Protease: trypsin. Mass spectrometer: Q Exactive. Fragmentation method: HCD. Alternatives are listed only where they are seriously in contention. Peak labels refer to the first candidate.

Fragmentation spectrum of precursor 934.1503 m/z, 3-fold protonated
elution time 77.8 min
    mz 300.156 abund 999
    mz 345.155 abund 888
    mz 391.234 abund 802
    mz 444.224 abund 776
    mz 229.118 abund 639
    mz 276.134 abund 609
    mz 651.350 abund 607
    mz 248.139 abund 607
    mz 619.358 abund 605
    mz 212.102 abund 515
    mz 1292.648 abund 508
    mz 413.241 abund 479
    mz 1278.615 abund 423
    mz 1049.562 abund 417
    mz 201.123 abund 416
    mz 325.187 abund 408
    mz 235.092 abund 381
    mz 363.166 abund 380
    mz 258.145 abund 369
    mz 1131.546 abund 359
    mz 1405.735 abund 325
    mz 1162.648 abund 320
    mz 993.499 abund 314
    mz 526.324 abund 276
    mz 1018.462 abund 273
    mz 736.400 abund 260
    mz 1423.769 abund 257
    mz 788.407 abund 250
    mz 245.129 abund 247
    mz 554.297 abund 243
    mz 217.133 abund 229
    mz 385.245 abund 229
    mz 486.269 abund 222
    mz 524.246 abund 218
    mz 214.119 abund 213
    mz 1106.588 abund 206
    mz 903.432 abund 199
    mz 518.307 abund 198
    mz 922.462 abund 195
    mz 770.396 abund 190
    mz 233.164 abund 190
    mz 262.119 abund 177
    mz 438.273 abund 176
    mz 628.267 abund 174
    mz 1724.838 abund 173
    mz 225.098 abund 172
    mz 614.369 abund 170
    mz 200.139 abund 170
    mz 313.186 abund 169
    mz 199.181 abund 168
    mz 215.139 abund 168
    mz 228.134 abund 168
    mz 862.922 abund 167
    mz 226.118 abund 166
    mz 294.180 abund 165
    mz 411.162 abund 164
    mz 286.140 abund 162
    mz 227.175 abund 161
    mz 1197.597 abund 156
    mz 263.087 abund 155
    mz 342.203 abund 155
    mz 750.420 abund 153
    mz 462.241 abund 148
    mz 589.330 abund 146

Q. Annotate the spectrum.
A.
294.180 → y2
391.234 → y3
554.297 → y4
651.350 → y5
788.407 → y6
903.432 → y7
1018.462 → y8
1131.546 → y9
1278.615 → y10
229.118 → b2
300.156 → b3
413.241 → b4
526.324 → b5
1049.562 → b10
1162.648 → b11
1423.769 → b13
1405.735 → b13-18
201.123 → a2
385.245 → a4
411.162 → int HSGE

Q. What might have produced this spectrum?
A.
1) LDALLIHSGELFNVFLDDHPYPFK, probability 0.99

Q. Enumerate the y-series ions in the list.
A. y2, y3, y4, y5, y6, y7, y8, y9 and y10.

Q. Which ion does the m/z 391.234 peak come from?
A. The peak at m/z 391.234 belongs to y3, i.e. the last 3 residues (PFK), charge 1+.